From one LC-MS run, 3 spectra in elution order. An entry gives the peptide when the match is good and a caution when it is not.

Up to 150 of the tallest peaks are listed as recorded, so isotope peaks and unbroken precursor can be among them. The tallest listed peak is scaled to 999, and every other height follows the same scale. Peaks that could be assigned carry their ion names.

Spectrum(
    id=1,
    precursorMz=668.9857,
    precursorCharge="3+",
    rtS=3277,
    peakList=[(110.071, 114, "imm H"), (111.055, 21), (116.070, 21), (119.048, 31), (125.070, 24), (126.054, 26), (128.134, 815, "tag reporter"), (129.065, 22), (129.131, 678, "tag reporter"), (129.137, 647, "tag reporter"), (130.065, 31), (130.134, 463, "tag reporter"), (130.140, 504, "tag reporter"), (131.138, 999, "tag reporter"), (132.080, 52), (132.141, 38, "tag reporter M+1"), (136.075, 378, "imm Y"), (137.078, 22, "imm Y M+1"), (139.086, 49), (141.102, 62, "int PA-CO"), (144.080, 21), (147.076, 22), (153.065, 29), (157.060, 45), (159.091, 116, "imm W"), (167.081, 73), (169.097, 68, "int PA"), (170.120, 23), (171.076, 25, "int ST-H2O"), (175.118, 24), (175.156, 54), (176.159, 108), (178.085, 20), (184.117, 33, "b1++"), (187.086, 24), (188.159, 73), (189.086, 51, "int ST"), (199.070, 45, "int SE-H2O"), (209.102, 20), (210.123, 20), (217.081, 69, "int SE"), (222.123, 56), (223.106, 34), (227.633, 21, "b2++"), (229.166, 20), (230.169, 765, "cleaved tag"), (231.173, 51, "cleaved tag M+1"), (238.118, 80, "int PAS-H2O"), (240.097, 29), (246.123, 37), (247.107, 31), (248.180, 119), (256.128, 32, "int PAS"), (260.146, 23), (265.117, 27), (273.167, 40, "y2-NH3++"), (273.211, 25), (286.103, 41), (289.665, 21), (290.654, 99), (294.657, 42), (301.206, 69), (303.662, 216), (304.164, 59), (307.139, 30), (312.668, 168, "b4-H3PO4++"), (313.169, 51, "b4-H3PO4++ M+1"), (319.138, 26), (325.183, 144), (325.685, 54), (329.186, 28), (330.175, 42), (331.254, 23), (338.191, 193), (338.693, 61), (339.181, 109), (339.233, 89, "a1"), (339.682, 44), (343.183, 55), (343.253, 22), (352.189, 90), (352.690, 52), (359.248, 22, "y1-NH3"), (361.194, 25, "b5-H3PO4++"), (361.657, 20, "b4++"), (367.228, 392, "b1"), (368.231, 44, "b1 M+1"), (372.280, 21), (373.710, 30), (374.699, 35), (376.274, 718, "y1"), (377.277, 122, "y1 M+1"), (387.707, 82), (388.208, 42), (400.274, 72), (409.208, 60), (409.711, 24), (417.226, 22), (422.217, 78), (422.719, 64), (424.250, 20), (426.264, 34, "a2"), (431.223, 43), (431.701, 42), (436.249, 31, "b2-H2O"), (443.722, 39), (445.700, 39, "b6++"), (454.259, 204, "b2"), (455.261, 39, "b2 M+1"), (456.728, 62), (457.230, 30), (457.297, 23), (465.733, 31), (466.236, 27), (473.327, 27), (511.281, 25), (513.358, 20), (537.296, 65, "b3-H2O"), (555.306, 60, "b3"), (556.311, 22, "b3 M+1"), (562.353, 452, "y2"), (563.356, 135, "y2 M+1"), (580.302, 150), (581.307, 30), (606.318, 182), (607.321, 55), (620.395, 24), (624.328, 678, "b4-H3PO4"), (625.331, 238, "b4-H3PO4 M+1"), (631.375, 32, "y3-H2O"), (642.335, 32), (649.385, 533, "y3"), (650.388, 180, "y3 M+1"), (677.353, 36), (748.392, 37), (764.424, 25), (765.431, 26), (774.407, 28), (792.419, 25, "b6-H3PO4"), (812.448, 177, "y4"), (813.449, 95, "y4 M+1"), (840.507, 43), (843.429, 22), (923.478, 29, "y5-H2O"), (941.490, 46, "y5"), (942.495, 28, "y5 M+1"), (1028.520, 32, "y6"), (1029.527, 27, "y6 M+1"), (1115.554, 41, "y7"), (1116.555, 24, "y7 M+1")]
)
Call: [TMT6plex]-HSTS[Phospho]PASSEYSWK[TMT6plex] (secure, 98%)
Theoretical neutral mass: 2003.9396 Da | Residues whose order the peaks leave open: P5-A6

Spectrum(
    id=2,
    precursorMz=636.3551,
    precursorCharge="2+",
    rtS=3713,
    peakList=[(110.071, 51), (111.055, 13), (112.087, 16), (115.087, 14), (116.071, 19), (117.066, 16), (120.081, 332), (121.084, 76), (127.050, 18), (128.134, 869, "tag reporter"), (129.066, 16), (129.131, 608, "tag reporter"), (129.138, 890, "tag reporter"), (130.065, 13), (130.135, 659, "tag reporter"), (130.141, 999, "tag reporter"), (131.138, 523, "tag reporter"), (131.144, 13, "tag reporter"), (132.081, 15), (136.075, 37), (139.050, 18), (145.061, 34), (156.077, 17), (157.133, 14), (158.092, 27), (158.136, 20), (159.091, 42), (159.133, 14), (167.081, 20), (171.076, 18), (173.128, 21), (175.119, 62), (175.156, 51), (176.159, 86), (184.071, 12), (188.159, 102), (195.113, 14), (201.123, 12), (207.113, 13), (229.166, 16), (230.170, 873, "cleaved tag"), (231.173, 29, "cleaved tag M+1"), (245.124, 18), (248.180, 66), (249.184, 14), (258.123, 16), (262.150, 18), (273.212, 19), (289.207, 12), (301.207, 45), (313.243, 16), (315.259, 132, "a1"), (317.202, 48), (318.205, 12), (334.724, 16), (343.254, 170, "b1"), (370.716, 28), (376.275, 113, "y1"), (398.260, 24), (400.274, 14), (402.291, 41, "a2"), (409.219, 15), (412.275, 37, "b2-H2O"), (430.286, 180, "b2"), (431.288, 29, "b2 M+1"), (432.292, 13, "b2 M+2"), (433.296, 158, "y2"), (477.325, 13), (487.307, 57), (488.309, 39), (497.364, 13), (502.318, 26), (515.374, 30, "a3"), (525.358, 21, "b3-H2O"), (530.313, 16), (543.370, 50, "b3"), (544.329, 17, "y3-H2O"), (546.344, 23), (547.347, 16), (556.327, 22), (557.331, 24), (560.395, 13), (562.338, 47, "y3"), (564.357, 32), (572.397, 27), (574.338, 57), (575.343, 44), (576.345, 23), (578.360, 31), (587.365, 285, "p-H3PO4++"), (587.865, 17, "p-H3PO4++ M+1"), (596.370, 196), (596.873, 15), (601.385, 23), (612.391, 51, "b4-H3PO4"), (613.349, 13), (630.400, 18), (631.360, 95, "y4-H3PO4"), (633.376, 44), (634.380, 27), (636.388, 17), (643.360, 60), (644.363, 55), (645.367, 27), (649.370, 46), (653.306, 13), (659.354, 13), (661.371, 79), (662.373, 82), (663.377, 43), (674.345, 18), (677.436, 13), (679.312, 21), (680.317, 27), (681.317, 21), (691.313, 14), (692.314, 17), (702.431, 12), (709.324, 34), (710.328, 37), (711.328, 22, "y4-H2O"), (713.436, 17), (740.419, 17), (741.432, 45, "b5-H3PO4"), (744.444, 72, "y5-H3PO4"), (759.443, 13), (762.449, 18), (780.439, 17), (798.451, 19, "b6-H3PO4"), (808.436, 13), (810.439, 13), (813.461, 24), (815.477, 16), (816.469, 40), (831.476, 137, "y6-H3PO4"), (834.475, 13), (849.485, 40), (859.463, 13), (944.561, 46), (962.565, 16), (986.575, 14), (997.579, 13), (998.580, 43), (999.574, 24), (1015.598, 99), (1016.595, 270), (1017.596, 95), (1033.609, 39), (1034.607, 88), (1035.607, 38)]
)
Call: [TMT6plex]-LSLS[Phospho]EGK[TMT6plex] (secure, 98%)
Theoretical neutral mass: 1270.6940 Da | Residues whose order the peaks leave open: none

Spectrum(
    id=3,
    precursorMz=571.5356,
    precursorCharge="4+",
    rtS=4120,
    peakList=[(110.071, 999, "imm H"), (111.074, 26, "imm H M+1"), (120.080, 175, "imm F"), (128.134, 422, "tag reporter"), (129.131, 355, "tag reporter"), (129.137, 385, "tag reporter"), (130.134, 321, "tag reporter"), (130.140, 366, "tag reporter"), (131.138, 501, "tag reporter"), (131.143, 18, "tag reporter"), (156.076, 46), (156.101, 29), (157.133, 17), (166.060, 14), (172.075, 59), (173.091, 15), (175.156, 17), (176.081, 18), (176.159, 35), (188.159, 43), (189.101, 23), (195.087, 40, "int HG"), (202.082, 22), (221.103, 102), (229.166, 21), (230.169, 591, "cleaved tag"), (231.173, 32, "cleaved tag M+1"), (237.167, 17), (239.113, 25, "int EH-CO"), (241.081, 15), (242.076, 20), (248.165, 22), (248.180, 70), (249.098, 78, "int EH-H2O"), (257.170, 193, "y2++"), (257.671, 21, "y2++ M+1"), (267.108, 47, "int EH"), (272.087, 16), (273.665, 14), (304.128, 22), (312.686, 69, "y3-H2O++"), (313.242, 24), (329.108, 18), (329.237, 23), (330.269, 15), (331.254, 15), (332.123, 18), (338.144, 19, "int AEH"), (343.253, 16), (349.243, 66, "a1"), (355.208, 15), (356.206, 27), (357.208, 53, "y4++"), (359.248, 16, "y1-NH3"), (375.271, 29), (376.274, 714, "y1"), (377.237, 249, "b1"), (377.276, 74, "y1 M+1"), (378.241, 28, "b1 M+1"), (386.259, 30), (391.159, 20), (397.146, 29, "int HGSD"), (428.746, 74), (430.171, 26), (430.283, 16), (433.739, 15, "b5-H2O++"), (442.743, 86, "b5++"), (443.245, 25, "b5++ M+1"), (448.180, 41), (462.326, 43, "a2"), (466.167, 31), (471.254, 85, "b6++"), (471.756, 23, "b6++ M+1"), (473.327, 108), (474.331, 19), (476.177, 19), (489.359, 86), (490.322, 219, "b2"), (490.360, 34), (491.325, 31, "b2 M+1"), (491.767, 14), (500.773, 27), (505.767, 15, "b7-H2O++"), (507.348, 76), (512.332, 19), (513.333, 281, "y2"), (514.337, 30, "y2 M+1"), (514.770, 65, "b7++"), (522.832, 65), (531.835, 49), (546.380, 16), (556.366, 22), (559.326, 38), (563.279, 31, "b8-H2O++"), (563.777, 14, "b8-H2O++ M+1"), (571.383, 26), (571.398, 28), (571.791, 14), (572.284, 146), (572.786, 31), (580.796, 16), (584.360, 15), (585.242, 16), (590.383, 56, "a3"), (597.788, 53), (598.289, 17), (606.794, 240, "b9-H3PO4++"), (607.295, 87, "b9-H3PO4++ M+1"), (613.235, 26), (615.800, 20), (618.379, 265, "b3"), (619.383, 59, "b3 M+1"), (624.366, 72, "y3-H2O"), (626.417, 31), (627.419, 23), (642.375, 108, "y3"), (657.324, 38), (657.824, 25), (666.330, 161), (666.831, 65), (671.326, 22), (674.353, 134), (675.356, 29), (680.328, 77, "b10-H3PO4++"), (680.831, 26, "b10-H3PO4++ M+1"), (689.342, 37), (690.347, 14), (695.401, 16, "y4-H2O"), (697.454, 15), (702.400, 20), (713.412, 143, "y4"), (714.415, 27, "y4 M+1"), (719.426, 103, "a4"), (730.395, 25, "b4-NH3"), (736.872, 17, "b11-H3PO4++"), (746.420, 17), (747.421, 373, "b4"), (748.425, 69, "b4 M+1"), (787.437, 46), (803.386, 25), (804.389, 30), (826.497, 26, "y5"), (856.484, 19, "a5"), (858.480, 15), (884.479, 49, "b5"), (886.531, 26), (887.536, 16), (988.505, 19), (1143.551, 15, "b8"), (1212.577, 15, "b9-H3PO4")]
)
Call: [TMT6plex]-FLQEHGSDS[Phospho]FLAEHK[TMT6plex] (favoured, 70%); else [TMT6plex]-FLQEHGS[Phospho]DSFLAEHK[TMT6plex] (outside chance, 30%)
Positional isomers that this scan does not fully resolve.

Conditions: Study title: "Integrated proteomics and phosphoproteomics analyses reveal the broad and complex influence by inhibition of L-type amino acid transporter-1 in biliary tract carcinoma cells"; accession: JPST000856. The analysed material came from Homo sapiens. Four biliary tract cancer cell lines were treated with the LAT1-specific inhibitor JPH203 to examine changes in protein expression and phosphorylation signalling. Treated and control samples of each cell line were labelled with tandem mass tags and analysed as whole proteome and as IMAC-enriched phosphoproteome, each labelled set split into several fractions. Sample details: strain: KKU-100; material: biliary tract cancer cells; extract: IMAC phosphopeptide enrichment. Digestion of the proteins employed trypsin. The spectra were recorded on Q Exactive.